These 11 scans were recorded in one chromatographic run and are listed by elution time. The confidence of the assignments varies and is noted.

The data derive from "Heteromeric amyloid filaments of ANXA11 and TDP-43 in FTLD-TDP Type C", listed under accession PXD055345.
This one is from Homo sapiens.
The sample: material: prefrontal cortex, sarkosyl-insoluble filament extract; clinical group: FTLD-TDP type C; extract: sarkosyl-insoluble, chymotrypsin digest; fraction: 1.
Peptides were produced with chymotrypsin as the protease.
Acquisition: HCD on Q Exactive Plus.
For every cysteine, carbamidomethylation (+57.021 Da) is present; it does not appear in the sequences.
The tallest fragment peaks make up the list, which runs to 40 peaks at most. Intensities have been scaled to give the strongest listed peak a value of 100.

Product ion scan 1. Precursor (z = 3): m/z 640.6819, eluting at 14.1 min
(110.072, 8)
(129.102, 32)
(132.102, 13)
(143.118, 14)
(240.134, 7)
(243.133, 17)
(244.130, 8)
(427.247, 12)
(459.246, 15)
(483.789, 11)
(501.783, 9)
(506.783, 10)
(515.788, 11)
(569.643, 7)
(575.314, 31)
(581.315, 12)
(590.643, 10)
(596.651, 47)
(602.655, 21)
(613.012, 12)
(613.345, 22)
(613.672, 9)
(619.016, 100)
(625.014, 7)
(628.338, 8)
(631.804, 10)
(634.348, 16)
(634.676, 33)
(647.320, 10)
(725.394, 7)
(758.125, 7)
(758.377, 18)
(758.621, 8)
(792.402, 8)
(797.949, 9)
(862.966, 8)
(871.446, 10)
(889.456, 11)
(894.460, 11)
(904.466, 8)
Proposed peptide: VM[Oxidation]RKEEKLNKKEEEL with an M+1 precursor (confidence 90%)
Modifications: oxidation on M2
Intensity explained: 45%
Bonds covered: 4 of 14
Explained peaks:
(110.072, 8) ?
(129.102, 32) ?
(132.102, 13) y1
(143.118, 14) ?
(240.134, 7) ?
(243.133, 17) y2-H2O
(244.130, 8) ?
(427.247, 12) ?
(459.246, 15) b7^2+
(483.789, 11) ?
(501.783, 9) y8^2+
(506.783, 10) b8-H2O^2+
(515.788, 11) b8^2+
(569.643, 7) ?
(575.314, 31) ?
(581.315, 12) ?
(590.643, 10) ?
(596.651, 47) ?
(602.655, 21) ?
(613.012, 12) ?
(613.345, 22) ?
(613.672, 9) ?
(619.016, 100) parent-CH4SO^3+
(625.014, 7) ?
(628.338, 8) b10-NH3^2+
(631.804, 10) ?
(634.348, 16) parent-H2O^3+
(634.676, 33) parent-NH3^3+
(647.320, 10) y5
(725.394, 7) b6-CH4SO
(758.125, 7) ?
(758.377, 18) ?
(758.621, 8) ?
(792.402, 8) ?
(797.949, 9) ?
(862.966, 8) ?
(871.446, 10) y7-H2O
(889.456, 11) y7
(894.460, 11) b14^2+
(904.466, 8) ?

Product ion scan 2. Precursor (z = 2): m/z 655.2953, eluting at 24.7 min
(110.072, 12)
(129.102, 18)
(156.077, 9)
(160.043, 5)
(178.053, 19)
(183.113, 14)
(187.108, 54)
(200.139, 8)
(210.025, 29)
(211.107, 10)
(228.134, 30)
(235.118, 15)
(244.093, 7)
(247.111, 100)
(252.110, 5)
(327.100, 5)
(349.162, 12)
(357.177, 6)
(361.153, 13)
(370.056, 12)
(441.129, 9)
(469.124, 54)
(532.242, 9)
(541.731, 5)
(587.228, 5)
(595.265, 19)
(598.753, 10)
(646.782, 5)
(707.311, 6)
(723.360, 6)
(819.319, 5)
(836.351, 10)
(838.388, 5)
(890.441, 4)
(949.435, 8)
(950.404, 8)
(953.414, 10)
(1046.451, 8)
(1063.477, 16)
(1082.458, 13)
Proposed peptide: LNEDDKPHNPM (confidence 99%)
Modifications: none
Intensity explained: 56%
Bonds covered: 8 of 10
Explained peaks:
(110.072, 12) imm(H)
(129.102, 18) ?
(156.077, 9) ?
(160.043, 5) ?
(178.053, 19) ?
(183.113, 14) ?
(187.108, 54) ?
(200.139, 8) a2
(210.025, 29) ?
(211.107, 10) b2-NH3
(228.134, 30) b2
(235.118, 15) internal-PH
(244.093, 7) internal-NE
(247.111, 100) y2
(252.110, 5) internal-HN
(327.100, 5) ?
(349.162, 12) b6-H2O^2+
(357.177, 6) b3
(361.153, 13) y3
(370.056, 12) ?
(441.129, 9) ?
(469.124, 54) ?
(532.242, 9) b9^2+
(541.731, 5) y9^2+
(587.228, 5) b5
(595.265, 19) y5
(598.753, 10) y10^2+
(646.782, 5) parent-NH3^2+
(707.311, 6) ?
(723.360, 6) y6
(819.319, 5) ?
(836.351, 10) ?
(838.388, 5) y7
(890.441, 4) ?
(949.435, 8) b8
(950.404, 8) ?
(953.414, 10) y8
(1046.451, 8) b9-NH3
(1063.477, 16) b9
(1082.458, 13) y9

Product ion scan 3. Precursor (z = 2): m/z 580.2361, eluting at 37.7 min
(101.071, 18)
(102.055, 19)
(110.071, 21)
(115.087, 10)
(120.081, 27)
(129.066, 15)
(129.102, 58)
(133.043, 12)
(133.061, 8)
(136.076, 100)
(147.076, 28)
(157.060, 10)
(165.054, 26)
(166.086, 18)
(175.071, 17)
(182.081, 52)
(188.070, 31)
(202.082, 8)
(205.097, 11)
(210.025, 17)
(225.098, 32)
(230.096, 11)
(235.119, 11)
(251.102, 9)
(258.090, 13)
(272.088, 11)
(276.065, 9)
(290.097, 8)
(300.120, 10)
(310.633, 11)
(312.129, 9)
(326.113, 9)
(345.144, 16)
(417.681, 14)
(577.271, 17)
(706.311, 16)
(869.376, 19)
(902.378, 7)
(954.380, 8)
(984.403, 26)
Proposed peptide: PCPHQVDCF (confidence 65%)
Explained peaks:
(101.071, 18) imm(Q)
(102.055, 19) ?
(110.071, 21) imm(H)
(115.087, 10) ?
(120.081, 27) imm(F)
(129.066, 15) ?
(129.102, 58) ?
(133.043, 12) imm(C(cam))
(133.061, 8) ?
(136.076, 100) ?
(147.076, 28) ?
(157.060, 10) ?
(165.054, 26) ?
(166.086, 18) y1
(175.071, 17) ?
(182.081, 52) ?
(188.070, 31) ?
(202.082, 8) ?
(205.097, 11) ?
(210.025, 17) ?
(225.098, 32) ?
(230.096, 11) a2
(235.119, 11) ?
(251.102, 9) ?
(258.090, 13) b2
(272.088, 11) ?
(276.065, 9) ?
(290.097, 8) ?
(300.120, 10) ?
(310.633, 11) b5^2+
(312.129, 9) ?
(326.113, 9) y2
(345.144, 16) ?
(417.681, 14) b7^2+
(577.271, 17) ?
(706.311, 16) ?
(869.376, 19) ?
(902.378, 7) y7
(954.380, 8) ?
(984.403, 26) ?

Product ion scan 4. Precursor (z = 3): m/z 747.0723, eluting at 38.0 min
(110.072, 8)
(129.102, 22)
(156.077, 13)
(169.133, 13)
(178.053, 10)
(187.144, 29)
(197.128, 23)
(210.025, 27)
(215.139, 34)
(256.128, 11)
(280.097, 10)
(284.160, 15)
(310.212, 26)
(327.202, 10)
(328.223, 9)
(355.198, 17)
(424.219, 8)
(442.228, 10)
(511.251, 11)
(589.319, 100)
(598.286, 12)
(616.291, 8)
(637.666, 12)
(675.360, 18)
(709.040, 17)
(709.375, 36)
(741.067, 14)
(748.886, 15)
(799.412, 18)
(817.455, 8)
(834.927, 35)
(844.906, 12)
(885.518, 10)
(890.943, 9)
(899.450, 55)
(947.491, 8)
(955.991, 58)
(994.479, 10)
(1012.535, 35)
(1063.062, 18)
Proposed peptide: ITILEATHRNQSSENKRQL with an M+1 precursor (confidence 90%)
Modifications: none
Intensity explained: 58%
Bonds covered: 7 of 18
Explained peaks:
(110.072, 8) imm(H)
(129.102, 22) ?
(156.077, 13) ?
(169.133, 13) ?
(178.053, 10) ?
(187.144, 29) a2
(197.128, 23) b2-H2O
(210.025, 27) ?
(215.139, 34) b2
(256.128, 11) ?
(280.097, 10) ?
(284.160, 15) ?
(310.212, 26) b3-H2O
(327.202, 10) ?
(328.223, 9) b3
(355.198, 17) ?
(424.219, 8) ?
(442.228, 10) ?
(511.251, 11) ?
(589.319, 100) ?
(598.286, 12) ?
(616.291, 8) ?
(637.666, 12) y16^3+
(675.360, 18) y17^3+
(709.040, 17) y18^3+
(709.375, 36) y18^3+ 13C
(741.067, 14) parent-NH3^3+
(748.886, 15) y12^2+
(799.412, 18) y13^2+
(817.455, 8) ?
(834.927, 35) y14^2+
(844.906, 12) ?
(885.518, 10) ?
(890.943, 9) y15-NH3^2+
(899.450, 55) y15^2+
(947.491, 8) ?
(955.991, 58) y16^2+
(994.479, 10) ?
(1012.535, 35) y17^2+
(1063.062, 18) y18^2+

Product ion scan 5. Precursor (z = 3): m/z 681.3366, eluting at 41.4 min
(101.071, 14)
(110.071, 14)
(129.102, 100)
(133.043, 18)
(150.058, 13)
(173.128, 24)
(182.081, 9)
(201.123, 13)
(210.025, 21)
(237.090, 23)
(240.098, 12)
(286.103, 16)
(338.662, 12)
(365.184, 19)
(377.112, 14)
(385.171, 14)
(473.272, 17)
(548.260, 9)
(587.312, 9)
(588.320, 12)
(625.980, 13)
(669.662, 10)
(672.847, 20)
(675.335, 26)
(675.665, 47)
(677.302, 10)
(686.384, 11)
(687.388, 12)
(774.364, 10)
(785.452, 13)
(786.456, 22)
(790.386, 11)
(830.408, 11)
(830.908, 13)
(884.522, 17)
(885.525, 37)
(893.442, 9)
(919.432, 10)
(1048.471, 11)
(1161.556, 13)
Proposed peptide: QQATHQLEEKENQIKSM (confidence 90%)
Modifications: none
Intensity explained: 41%
Bonds covered: 4 of 16
Explained peaks:
(101.071, 14) a1
(110.071, 14) imm(H)
(129.102, 100) ?
(133.043, 18) ?
(150.058, 13) y1
(173.128, 24) ?
(182.081, 9) ?
(201.123, 13) ?
(210.025, 21) ?
(237.090, 23) y2
(240.098, 12) b2-NH3
(286.103, 16) ?
(338.662, 12) b6-H2O^2+
(365.184, 19) y3
(377.112, 14) ?
(385.171, 14) ?
(473.272, 17) ?
(548.260, 9) b5-H2O
(587.312, 9) ?
(588.320, 12) y5-H2O
(625.980, 13) ?
(669.662, 10) ?
(672.847, 20) ?
(675.335, 26) parent-H2O^3+
(675.665, 47) parent-NH3^3+
(677.302, 10) b6-NH3
(686.384, 11) ?
(687.388, 12) ?
(774.364, 10) b13-NH3^2+
(785.452, 13) ?
(786.456, 22) ?
(790.386, 11) b7-NH3
(830.408, 11) b14-H2O^2+
(830.908, 13) b14-NH3^2+
(884.522, 17) ?
(885.525, 37) ?
(893.442, 9) y15^2+
(919.432, 10) b8-NH3
(1048.471, 11) b9-NH3
(1161.556, 13) ?

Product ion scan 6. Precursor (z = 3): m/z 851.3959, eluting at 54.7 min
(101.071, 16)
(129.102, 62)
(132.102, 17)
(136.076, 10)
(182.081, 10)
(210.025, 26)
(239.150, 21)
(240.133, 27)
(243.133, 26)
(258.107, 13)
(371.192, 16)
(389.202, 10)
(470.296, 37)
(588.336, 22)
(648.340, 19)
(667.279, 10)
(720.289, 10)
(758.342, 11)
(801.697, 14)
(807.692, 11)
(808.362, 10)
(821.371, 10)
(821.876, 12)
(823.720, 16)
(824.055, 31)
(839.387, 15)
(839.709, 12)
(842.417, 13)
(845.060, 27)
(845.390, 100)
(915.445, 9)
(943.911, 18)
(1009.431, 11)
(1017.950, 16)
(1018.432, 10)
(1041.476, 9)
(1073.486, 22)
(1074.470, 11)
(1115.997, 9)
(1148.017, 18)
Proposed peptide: QKDAEQESQM[Oxidation]RAEIQDMKQEL with an M+1 precursor (confidence 85%)
Modifications: oxidation on M10
Intensity explained: 51%
Bonds covered: 5 of 20
Explained peaks:
(101.071, 16) a1
(129.102, 62) ?
(132.102, 17) y1
(136.076, 10) ?
(182.081, 10) ?
(210.025, 26) ?
(239.150, 21) b2-H2O
(240.133, 27) b2-NH3
(243.133, 26) y2-H2O
(258.107, 13) internal-EQ
(371.192, 16) y3-H2O
(389.202, 10) y3
(470.296, 37) ?
(588.336, 22) ?
(648.340, 19) y5
(667.279, 10) ?
(720.289, 10) ?
(758.342, 11) ?
(801.697, 14) ?
(807.692, 11) ?
(808.362, 10) ?
(821.371, 10) ?
(821.876, 12) b14-H2O^2+
(823.720, 16) ?
(824.055, 31) ?
(839.387, 15) ?
(839.709, 12) ?
(842.417, 13) ?
(845.060, 27) parent-H2O^3+
(845.390, 100) parent-NH3^3+
(915.445, 9) ?
(943.911, 18) b16-NH3^2+
(1009.431, 11) b17-NH3^2+
(1017.950, 16) b17^2+
(1018.432, 10) ?
(1041.476, 9) ?
(1073.486, 22) b18-NH3^2+
(1074.470, 11) ?
(1115.997, 9) ?
(1148.017, 18) y19^2+

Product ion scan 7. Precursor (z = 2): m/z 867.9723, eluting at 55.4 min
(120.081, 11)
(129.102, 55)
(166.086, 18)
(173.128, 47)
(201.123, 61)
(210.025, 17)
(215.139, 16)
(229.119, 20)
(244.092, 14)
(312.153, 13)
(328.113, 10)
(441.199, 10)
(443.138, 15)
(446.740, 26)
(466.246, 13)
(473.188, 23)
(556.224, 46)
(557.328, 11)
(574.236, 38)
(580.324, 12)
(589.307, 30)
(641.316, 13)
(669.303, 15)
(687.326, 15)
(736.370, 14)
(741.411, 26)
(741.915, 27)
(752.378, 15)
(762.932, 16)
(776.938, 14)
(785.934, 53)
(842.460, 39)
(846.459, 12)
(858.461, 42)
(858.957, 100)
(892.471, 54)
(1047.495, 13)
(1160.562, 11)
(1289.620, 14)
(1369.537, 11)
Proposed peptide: SLVKELGDRAAQGRAY with an M+1 precursor (confidence 90%)
Modifications: none
Intensity explained: 53%
Bonds covered: 7 of 15
Explained peaks:
(120.081, 11) ?
(129.102, 55) ?
(166.086, 18) ?
(173.128, 47) a2
(201.123, 61) b2
(210.025, 17) ?
(215.139, 16) ?
(229.119, 20) ?
(244.092, 14) ?
(312.153, 13) ?
(328.113, 10) ?
(441.199, 10) ?
(443.138, 15) ?
(446.740, 26) y8^2+
(466.246, 13) y4
(473.188, 23) ?
(556.224, 46) ?
(557.328, 11) b5
(574.236, 38) ?
(580.324, 12) ?
(589.307, 30) y11^2+
(641.316, 13) ?
(669.303, 15) ?
(687.326, 15) ?
(736.370, 14) y7
(741.411, 26) b14^2+
(741.915, 27) b14^2+ 13C
(752.378, 15) ?
(762.932, 16) ?
(776.938, 14) b15^2+
(785.934, 53) ?
(842.460, 39) b8
(846.459, 12) ?
(858.461, 42) parent-H2O^2+
(858.957, 100) parent-NH3^2+
(892.471, 54) y8
(1047.495, 13) y10-NH3
(1160.562, 11) ?
(1289.620, 14) y12-NH3
(1369.537, 11) ?

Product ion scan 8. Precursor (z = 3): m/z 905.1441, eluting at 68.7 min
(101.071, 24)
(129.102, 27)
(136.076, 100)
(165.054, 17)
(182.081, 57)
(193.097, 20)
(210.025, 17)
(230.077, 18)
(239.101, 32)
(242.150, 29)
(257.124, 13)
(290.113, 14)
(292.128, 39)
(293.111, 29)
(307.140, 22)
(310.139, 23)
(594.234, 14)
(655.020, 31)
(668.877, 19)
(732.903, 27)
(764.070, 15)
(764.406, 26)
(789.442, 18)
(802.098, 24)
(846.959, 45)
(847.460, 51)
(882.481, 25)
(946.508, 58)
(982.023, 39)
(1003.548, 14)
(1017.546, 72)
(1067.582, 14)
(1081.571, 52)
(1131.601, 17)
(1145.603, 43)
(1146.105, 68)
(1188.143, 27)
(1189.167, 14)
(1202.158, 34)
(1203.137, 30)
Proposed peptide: RITPTQQQRQVQLDAQAAQQLQY with an M+1 precursor (confidence 99%)
Modifications: none
Intensity explained: 66%
Bonds covered: 12 of 22
Explained peaks:
(101.071, 24) imm(Q)
(129.102, 27) ?
(136.076, 100) imm(Y)
(165.054, 17) ?
(182.081, 57) y1
(193.097, 20) ?
(210.025, 17) ?
(230.077, 18) ?
(239.101, 32) ?
(242.150, 29) internal-QL
(257.124, 13) internal-QQ
(290.113, 14) ?
(292.128, 39) y2-H2O
(293.111, 29) y2-NH3
(307.140, 22) ?
(310.139, 23) y2
(594.234, 14) ?
(655.020, 31) ?
(668.877, 19) b11^2+
(732.903, 27) b12^2+
(764.070, 15) ?
(764.406, 26) ?
(789.442, 18) b13^2+
(802.098, 24) ?
(846.959, 45) b14^2+
(847.460, 51) b14^2+ 13C
(882.481, 25) b15^2+
(946.508, 58) b16^2+
(982.023, 39) b17^2+
(1003.548, 14) ?
(1017.546, 72) b18^2+
(1067.582, 14) ?
(1081.571, 52) b19^2+
(1131.601, 17) ?
(1145.603, 43) b20^2+
(1146.105, 68) b20^2+ 13C
(1188.143, 27) ?
(1189.167, 14) ?
(1202.158, 34) ?
(1203.137, 30) ?

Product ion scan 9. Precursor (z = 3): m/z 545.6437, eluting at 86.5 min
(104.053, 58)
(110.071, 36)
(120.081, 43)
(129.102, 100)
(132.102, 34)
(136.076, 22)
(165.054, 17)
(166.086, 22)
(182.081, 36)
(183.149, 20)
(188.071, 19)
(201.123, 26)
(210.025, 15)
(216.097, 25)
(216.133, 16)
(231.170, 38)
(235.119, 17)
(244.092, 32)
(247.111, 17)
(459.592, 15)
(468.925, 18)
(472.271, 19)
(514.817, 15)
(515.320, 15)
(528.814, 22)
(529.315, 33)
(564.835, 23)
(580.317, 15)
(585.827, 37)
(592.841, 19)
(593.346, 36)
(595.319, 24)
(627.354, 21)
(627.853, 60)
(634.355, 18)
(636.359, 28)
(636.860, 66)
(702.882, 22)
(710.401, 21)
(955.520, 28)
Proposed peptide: SKDSLADRALLPHVL (confidence 90%)
Modifications: none
Intensity explained: 21%
Bonds covered: 6 of 14
Explained peaks:
(104.053, 58) ?
(110.071, 36) imm(H)
(120.081, 43) ?
(129.102, 100) ?
(132.102, 34) y1
(136.076, 22) ?
(165.054, 17) ?
(166.086, 22) b3^2+
(182.081, 36) ?
(183.149, 20) ?
(188.071, 19) ?
(201.123, 26) ?
(210.025, 15) ?
(216.097, 25) ?
(216.133, 16) b2
(231.170, 38) y2
(235.119, 17) ?
(244.092, 32) ?
(247.111, 17) ?
(459.592, 15) ?
(468.925, 18) ?
(472.271, 19) ?
(514.817, 15) ?
(515.320, 15) ?
(528.814, 22) ?
(529.315, 33) ?
(564.835, 23) ?
(580.317, 15) ?
(585.827, 37) b11^2+
(592.841, 19) ?
(593.346, 36) ?
(595.319, 24) ?
(627.354, 21) ?
(627.853, 60) ?
(634.355, 18) b12^2+
(636.359, 28) ?
(636.860, 66) ?
(702.882, 22) b13^2+
(710.401, 21) y13^2+
(955.520, 28) ?

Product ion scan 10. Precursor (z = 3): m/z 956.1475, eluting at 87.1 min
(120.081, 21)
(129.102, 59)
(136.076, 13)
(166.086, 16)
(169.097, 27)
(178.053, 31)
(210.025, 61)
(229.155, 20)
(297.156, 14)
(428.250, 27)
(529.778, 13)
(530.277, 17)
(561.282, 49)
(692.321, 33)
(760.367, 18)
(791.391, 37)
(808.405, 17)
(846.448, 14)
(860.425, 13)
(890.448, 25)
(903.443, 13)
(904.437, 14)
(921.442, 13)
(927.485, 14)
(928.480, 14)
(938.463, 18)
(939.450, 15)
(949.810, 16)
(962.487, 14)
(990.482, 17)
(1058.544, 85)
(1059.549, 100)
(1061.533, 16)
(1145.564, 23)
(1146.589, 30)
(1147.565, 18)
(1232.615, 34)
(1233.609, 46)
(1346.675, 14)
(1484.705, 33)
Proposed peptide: KTITSQ[Deamidated]WKEEDATLSSPAVVMPTMGR with an M+2 precursor (confidence 80%) or KTITSQWKEEDATLSSPAVVMPTMGR with an M+3 precursor (confidence 5%)
Explained peaks (first sequence):
(120.081, 21) ?
(129.102, 59) ?
(136.076, 13) ?
(166.086, 16) ?
(169.097, 27) ?
(178.053, 31) ?
(210.025, 61) ?
(229.155, 20) ?
(297.156, 14) ?
(428.250, 27) ?
(529.778, 13) y10^2+
(530.277, 17) y10^2+ 13C
(561.282, 49) y5
(692.321, 33) y6
(760.367, 18) b13^2+
(791.391, 37) y7
(808.405, 17) ?
(846.448, 14) ?
(860.425, 13) b15^2+
(890.448, 25) ?
(903.443, 13) ?
(904.437, 14) ?
(921.442, 13) ?
(927.485, 14) ?
(928.480, 14) ?
(938.463, 18) ?
(939.450, 15) ?
(949.810, 16) parent-NH3^3+
(962.487, 14) ?
(990.482, 17) ?
(1058.544, 85) y10
(1059.549, 100) y10 13C
(1061.533, 16) ?
(1145.564, 23) ?
(1146.589, 30) ?
(1147.565, 18) ?
(1232.615, 34) b10
(1233.609, 46) b10 13C
(1346.675, 14) ?
(1484.705, 33) ?

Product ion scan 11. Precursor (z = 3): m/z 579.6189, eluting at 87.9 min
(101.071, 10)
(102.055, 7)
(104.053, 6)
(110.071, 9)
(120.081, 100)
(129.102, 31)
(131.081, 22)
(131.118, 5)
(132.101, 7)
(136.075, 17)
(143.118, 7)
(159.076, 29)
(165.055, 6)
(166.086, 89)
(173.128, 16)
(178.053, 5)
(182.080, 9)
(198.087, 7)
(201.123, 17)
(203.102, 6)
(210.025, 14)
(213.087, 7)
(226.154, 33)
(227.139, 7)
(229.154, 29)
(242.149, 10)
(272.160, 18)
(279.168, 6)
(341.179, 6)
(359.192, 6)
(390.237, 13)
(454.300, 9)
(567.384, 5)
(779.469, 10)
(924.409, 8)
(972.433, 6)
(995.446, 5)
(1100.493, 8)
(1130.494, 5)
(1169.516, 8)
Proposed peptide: SALSSASTSSHNLQSIF (confidence 90%)
Modifications: none
Intensity explained: 55%
Bonds covered: 5 of 16
Explained peaks:
(101.071, 10) imm(Q)
(102.055, 7) ?
(104.053, 6) ?
(110.071, 9) imm(H)
(120.081, 100) imm(F)
(129.102, 31) ?
(131.081, 22) a2
(131.118, 5) ?
(132.101, 7) ?
(136.075, 17) ?
(143.118, 7) ?
(159.076, 29) b2
(165.055, 6) ?
(166.086, 89) y1
(173.128, 16) internal-LS-CO
(178.053, 5) ?
(182.080, 9) ?
(198.087, 7) ?
(201.123, 17) internal-LS
(203.102, 6) ?
(210.025, 14) ?
(213.087, 7) ?
(226.154, 33) ?
(227.139, 7) ?
(229.154, 29) ?
(242.149, 10) internal-LQ
(272.160, 18) b3
(279.168, 6) y2
(341.179, 6) b4-H2O
(359.192, 6) b4
(390.237, 13) ?
(454.300, 9) ?
(567.384, 5) ?
(779.469, 10) ?
(924.409, 8) ?
(972.433, 6) ?
(995.446, 5) ?
(1100.493, 8) ?
(1130.494, 5) ?
(1169.516, 8) ?